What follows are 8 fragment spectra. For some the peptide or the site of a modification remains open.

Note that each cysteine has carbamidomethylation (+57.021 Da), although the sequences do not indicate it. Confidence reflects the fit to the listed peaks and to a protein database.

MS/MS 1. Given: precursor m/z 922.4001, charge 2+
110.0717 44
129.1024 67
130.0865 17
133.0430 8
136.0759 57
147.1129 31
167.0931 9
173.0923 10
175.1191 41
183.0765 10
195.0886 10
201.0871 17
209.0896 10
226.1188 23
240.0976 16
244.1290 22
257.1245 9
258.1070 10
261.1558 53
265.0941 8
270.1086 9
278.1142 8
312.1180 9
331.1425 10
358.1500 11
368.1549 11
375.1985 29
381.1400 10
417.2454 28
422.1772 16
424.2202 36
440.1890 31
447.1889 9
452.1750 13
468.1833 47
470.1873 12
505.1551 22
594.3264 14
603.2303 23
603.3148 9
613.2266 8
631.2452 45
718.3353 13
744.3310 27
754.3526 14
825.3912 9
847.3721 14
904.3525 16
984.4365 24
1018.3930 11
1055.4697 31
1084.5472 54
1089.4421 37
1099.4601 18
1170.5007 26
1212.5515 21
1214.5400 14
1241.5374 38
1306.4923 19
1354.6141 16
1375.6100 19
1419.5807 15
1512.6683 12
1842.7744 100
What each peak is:
m/z 147.1129: y(1) +K
m/z 261.1558: y(2) +N
m/z 424.2202: y(3) +Y
m/z 594.3264: y(5) +GL
m/z 754.3526: y(6) +C
m/z 825.3912: y(7) +A
m/z 1099.4601: y(9) +CN
m/z 1212.5515: y(10) +L
m/z 1375.6100: y(11) +Y
m/z 1512.6683: y(12) +H
m/z 468.1833: b(5)
m/z 631.2452: b(6) +Y
m/z 744.3310: b(7) +L
m/z 904.3525: b(8) +C
m/z 1018.3930: b(9) +N
m/z 1089.4421: b(10) +A
m/z 1306.4923: b(12) +CG
m/z 1419.5807: b(13) +L
m/z 129.1024: y(1)-H2O
m/z 130.0865: y(1)-NH3
m/z 244.1290: y(2)-NH3
m/z 440.1890: a(5)
m/z 167.0931: int GH-CO
m/z 195.0886: int GH
m/z 278.1142: int YN
m/z 331.1425: int CGL
m/z 358.1500: int GHY
m/z 110.0717: imm. H
m/z 133.0430: imm. C(cam)
m/z 136.0759: imm. Y
Hits: {"DGTGHYLCNACGLYNK at M+1": "99%"}

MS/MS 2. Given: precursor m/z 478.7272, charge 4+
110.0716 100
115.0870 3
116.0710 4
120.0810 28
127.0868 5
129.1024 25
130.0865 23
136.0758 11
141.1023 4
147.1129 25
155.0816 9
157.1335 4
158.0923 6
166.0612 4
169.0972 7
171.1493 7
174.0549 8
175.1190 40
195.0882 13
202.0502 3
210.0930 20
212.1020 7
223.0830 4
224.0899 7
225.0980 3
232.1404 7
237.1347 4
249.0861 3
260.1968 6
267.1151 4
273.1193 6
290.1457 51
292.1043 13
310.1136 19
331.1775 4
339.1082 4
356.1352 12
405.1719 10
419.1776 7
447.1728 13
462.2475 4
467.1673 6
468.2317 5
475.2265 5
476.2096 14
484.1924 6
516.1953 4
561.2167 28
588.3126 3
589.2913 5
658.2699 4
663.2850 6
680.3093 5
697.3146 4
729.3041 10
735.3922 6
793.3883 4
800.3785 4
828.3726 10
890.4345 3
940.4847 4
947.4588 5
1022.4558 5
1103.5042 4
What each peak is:
m/z 175.1190: y(1) +R
m/z 290.1457: y(2) +D
m/z 405.1719: y(3) +N[Deamidated]
m/z 476.2096: y(4) +A
m/z 589.2913: y(5) +L
m/z 793.3883: y(7) +GF
m/z 890.4345: y(8) +P
m/z 947.4588: y(9) +G
m/z 195.0882: b(2) +HG
m/z 310.1136: b(3) +D
m/z 447.1728: b(4) +H
m/z 224.0899: b(4)^2+
m/z 561.2167: b(5) +N
m/z 658.2699: b(6) +P
m/z 729.3041: b(7) +A
m/z 828.3726: b(8) +V
m/z 1022.4558: b(10) +HG
m/z 158.0923: y(1)-NH3
m/z 273.1193: y(2)-NH3
m/z 292.1043: b(3)-H2O
m/z 419.1776: a(4)
m/z 800.3785: a(8)
m/z 127.0868: int GP-CO
m/z 141.1023: int PA-CO
m/z 155.0816: int GP
m/z 169.0972: int PA
m/z 212.1020: int NP
m/z 237.1347: int VH
m/z 462.2475: int PAVHG
m/z 110.0716: imm. H
m/z 120.0810: imm. F
Hits: {"HGDHNPAVHGPGFLAN[Deamidated]DR": "99%"}

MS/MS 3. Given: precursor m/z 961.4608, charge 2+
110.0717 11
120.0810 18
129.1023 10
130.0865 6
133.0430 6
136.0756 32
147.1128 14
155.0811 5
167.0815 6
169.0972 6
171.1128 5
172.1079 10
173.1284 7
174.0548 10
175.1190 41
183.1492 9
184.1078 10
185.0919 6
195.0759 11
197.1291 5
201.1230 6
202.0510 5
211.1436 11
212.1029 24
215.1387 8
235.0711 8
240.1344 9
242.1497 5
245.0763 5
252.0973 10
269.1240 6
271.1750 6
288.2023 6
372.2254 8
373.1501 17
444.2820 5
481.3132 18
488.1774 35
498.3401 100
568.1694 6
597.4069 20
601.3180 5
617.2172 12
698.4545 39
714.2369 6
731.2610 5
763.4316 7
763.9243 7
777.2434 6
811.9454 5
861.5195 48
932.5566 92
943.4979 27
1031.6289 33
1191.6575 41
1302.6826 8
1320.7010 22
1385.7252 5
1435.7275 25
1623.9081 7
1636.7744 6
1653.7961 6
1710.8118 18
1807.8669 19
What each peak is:
m/z 175.1190: y(1) +R
m/z 288.2023: y(2) +I
m/z 498.3401: y(4) +PL
m/z 597.4069: y(5) +V
m/z 698.4545: y(6) +T
m/z 861.5195: y(7) +Y
m/z 932.5566: y(8) +A
m/z 1031.6289: y(9) +V
m/z 1191.6575: y(10) +C
m/z 1320.7010: y(11) +E
m/z 1435.7275: y(12) +D
m/z 1653.7961: y(13) +W[Dioxidation]
m/z 1710.8118: y(14) +G
m/z 1807.8669: y(15) +P
m/z 212.1029: b(2) +NP
m/z 269.1240: b(3) +G
m/z 731.2610: b(6) +W[Dioxidation]DE
m/z 271.1750: y(2)-NH3
m/z 481.3132: y(4)-NH3
m/z 1302.6826: y(11)-H2O
m/z 1636.7744: y(13)-NH3
m/z 195.0759: b(2)-NH3
m/z 252.0973: b(3)-NH3
m/z 714.2369: b(6)-NH3
m/z 184.1078: a(2)
m/z 155.0811: int PG
m/z 171.1128: int VA
m/z 173.1284: int TV-CO
m/z 183.1492: int PL-CO
m/z 197.1291: int VP
m/z 201.1230: int TV
m/z 211.1436: int PL
m/z 245.0763: int DE
m/z 373.1501: int PGW[Dioxidation]
m/z 488.1774: int PGW[Dioxidation]D
m/z 617.2172: int PGW[Dioxidation]DE
m/z 133.0430: imm. C(cam)
m/z 136.0756: imm. Y
Hits: {"NPGW[Dioxidation]DECVAYTVPLIR": "90%"}

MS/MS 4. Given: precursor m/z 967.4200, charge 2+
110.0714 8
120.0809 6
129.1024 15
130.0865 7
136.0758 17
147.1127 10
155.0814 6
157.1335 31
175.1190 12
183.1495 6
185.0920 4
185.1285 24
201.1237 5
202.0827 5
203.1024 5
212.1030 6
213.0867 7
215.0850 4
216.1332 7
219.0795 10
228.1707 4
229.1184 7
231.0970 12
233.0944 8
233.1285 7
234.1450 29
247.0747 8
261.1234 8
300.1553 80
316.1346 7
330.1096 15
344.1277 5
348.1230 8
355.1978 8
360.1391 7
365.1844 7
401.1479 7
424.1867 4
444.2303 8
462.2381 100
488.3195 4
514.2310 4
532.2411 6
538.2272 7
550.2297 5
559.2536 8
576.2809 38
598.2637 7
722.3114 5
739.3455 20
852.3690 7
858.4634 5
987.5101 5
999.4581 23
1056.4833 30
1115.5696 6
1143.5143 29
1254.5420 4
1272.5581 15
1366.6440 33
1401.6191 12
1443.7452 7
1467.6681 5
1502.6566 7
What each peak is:
m/z 147.1127: y(1) +K
m/z 234.1450: y(2) +S
m/z 365.1844: y(3) +M
m/z 462.2381: y(4) +P
m/z 576.2809: y(5) +N
m/z 739.3455: y(6) +Y
m/z 999.4581: y(8) +PY
m/z 1056.4833: y(9) +G
m/z 1143.5143: y(10) +S
m/z 1272.5581: y(11) +E
m/z 1502.6566: y(13) +TE
m/z 185.1285: b(2) +AL
m/z 300.1553: b(3) +D
m/z 532.2411: b(5) +MT
m/z 129.1024: y(1)-H2O
m/z 130.0865: y(1)-NH3
m/z 216.1332: y(2)-H2O
m/z 444.2303: y(4)-H2O
m/z 559.2536: y(5)-NH3
m/z 722.3114: y(6)-NH3
m/z 1254.5420: y(11)-H2O
m/z 514.2310: b(5)-H2O
m/z 157.1335: a(2)
m/z 155.0814: int GP
m/z 201.1237: int LD-CO
m/z 203.1024: int TE-CO
m/z 212.1030: int NP
m/z 213.0867: int TE-H2O
m/z 215.0850: int MT-H2O
m/z 219.0795: int MS
m/z 229.1184: int LD
m/z 231.0970: int TE
m/z 233.0944: int MT
m/z 233.1285: int PY-CO
m/z 247.0747: int DM
m/z 261.1234: int PY
m/z 316.1346: int PMS
m/z 330.1096: int DMT-H2O
m/z 348.1230: int DMT
m/z 360.1391: int TEE
m/z 424.1867: int PYY
m/z 538.2272: int PYYN
m/z 136.0758: imm. Y
Hits: {"ALDMTEESGPYYNPMSK at M+1": "99%"}

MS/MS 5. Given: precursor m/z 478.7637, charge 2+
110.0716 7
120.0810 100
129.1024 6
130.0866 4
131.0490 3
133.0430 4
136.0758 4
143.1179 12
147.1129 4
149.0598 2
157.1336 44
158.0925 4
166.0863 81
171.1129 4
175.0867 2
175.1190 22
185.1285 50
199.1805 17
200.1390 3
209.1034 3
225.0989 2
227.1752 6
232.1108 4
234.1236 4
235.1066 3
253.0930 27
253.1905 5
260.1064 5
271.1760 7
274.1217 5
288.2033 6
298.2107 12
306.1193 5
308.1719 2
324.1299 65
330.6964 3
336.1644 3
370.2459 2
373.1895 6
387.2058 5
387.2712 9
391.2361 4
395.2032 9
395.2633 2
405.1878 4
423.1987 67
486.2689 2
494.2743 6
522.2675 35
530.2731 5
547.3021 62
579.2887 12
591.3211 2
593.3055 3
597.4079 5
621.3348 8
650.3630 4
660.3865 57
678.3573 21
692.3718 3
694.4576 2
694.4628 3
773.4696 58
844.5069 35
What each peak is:
m/z 166.0863: y(1) +F
m/z 253.0930: b(2) +DH
m/z 324.1299: b(3) +A
m/z 423.1987: b(4) +V
m/z 522.2675: b(5) +V
m/z 621.3348: b(6) +V
m/z 678.3573: b(7) +G
m/z 306.1193: b(3)-H2O
m/z 405.1878: b(4)-H2O
m/z 225.0989: a(2)
m/z 395.2032: a(4)
m/z 494.2743: a(5)
m/z 650.3630: a(7)
m/z 143.1179: int AV-CO
m/z 171.1129: int AV
m/z 209.1034: int HA
m/z 298.2107: int VVV
m/z 308.1719: int HAV
m/z 110.0716: imm. H
m/z 120.0810: imm. F
Hits: {"DHAVVVGIF": "99%"}

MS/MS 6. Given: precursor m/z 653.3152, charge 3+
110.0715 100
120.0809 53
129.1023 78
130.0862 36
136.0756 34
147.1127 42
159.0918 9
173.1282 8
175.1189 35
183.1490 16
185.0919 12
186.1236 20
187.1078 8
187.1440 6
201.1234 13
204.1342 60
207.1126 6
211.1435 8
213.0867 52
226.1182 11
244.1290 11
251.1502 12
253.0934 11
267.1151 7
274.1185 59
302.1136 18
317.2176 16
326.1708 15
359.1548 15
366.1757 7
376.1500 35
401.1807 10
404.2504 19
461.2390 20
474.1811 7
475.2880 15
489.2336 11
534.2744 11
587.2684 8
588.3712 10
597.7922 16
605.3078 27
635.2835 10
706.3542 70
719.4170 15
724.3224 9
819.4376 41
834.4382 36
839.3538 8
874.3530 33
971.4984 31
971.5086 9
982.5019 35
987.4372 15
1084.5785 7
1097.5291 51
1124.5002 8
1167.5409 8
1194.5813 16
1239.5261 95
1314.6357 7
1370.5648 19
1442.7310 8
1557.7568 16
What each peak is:
m/z 147.1127: y(1) +K
m/z 204.1342: y(2) +G
m/z 317.2176: y(3) +L
m/z 404.2504: y(4) +S
m/z 475.2880: y(5) +A
m/z 588.3712: y(6) +L
m/z 719.4170: y(7) +M
m/z 834.4382: y(8) +D
m/z 971.4984: y(9) +H
m/z 1084.5785: y(10) +L
m/z 1314.6357: y(12) +DD
m/z 1442.7310: y(13) +K
m/z 1557.7568: y(14) +D
m/z 302.1136: b(3) +D[Dehydrated]GF
m/z 401.1807: b(4) +V
m/z 874.3530: b(8)
m/z 987.4372: b(9) +L
m/z 1124.5002: b(10) +H
m/z 1239.5261: b(11) +D
m/z 1370.5648: b(12) +M
m/z 129.1023: y(1)-H2O
m/z 130.0862: y(1)-NH3
m/z 186.1236: y(2)-H2O
m/z 187.1078: y(2)-NH3
m/z 274.1185: a(3)
m/z 173.1282: int SL-CO
m/z 201.1234: int SL
m/z 244.1290: int DK
m/z 251.1502: int LH
m/z 253.0934: int HD
m/z 359.1548: int DKD
m/z 366.1757: int DLH
m/z 474.1811: int DKDD
m/z 110.0715: imm. H
m/z 120.0809: imm. F
Hits: {"D[Dehydrated]GFVDKDDLHDMLASLGK": "85%"}

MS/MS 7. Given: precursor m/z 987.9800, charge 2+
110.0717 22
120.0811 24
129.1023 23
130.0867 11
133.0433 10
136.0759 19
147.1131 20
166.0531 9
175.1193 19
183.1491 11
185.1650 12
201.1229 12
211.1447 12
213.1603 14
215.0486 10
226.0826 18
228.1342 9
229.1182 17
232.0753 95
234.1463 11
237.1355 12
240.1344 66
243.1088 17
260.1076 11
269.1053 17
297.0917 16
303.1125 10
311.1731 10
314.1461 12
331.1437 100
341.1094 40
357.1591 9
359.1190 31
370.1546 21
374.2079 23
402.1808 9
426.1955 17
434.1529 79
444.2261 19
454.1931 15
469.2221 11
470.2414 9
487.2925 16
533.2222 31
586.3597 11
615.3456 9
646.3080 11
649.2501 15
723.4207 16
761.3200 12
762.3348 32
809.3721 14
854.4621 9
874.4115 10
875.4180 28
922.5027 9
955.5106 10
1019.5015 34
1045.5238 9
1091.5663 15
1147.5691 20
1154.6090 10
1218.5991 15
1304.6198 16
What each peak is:
m/z 166.0531: y(1) +M[Oxidation]
m/z 297.0917: y(2) +M
m/z 434.1529: y(3) +H
m/z 533.2222: y(4) +V
m/z 646.3080: y(5) +I
m/z 809.3721: y(6) +Y
m/z 1019.5015: y(8) +PL
m/z 1147.5691: y(10) +GA
m/z 1218.5991: y(11) +A
m/z 232.0753: b(2) +AC
m/z 331.1437: b(3) +V
m/z 444.2261: b(4) +I
m/z 370.1546: y(3)-CH4SO
m/z 469.2221: y(4)-CH4SO
m/z 955.5106: y(8)-CH4SO
m/z 1154.6090: y(11)-CH4SO
m/z 314.1461: int ANQ
m/z 374.2079: int PLY
m/z 487.2925: int PLYI
m/z 586.3597: int PLYIV
m/z 723.4207: int PLYIVH
m/z 110.0717: imm. H
m/z 133.0433: imm. C(cam)
m/z 136.0759: imm. Y
Hits: {"ACVIANQAGAPLYIVHMM[Oxidation]": "60%", "ACVIANQAGAPLYIVHM[Oxidation]M": "35%"}

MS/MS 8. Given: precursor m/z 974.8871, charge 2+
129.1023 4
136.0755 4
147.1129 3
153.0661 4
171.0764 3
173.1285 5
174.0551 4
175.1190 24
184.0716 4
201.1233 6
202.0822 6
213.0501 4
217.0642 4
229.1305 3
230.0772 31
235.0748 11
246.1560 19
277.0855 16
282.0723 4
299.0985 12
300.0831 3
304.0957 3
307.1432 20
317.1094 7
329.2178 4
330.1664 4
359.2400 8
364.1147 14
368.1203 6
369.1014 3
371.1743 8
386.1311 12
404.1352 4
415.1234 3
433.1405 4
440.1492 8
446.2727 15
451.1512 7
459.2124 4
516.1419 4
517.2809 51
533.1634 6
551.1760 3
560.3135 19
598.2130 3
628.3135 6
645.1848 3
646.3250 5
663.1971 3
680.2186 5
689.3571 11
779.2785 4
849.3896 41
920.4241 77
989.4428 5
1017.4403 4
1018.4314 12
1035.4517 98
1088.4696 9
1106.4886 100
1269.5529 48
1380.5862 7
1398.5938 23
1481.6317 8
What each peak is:
m/z 175.1190: y(1) +R
m/z 246.1560: y(2) +A
m/z 359.2400: y(3) +I
m/z 446.2727: y(4) +S
m/z 560.3135: y(5) +N
m/z 689.3571: y(6) +E
m/z 849.3896: y(7) +C
m/z 920.4241: y(8) +A
m/z 1035.4517: y(9) +N[Deamidated]
m/z 1106.4886: y(10) +A
m/z 1269.5529: y(11) +Y
m/z 1398.5938: y(12) +E
m/z 230.0772: b(2) +ND
m/z 317.1094: b(3) +S
m/z 551.1760: b(5) +SM[Oxidation]
m/z 680.2186: b(6) +E
m/z 229.1305: y(2)-NH3
m/z 1017.4403: y(9)-H2O
m/z 1018.4314: y(9)-NH3
m/z 1088.4696: y(10)-H2O
m/z 1380.5862: y(12)-H2O
m/z 1481.6317: y(13)-CH4SO
m/z 213.0501: b(2)-NH3
m/z 299.0985: b(3)-H2O
m/z 300.0831: b(3)-NH3
m/z 386.1311: b(4)-H2O
m/z 533.1634: b(5)-H2O
m/z 663.1971: b(6)-NH3
m/z 779.2785: b(7)-CH4SO
m/z 202.0822: a(2)
m/z 173.1285: int SI-CO
m/z 201.1233: int SI
m/z 217.0642: int SM[Oxidation]-H2O
m/z 235.0748: int SM[Oxidation]
m/z 277.0855: int M[Oxidation]E
m/z 364.1147: int SM[Oxidation]E
m/z 440.1492: int M[Oxidation]EY
m/z 451.1512: int SSM[Oxidation]E
m/z 136.0755: imm. Y
Hits: {"NDSSM[Oxidation]EYAN[Deamidated]ACENSIAR": "99%"}

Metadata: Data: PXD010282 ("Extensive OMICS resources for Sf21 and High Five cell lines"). Species listed for the study: Spodoptera frugiperda and Trichoplusia ni. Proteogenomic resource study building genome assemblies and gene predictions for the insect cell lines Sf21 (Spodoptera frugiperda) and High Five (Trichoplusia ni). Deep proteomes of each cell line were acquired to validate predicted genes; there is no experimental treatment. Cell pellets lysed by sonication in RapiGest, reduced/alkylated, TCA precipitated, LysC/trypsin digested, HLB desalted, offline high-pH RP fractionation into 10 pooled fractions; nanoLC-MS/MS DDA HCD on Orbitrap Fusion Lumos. The protease here was trypsin. The software merged each recognised isotope cluster into one peak at charge 1.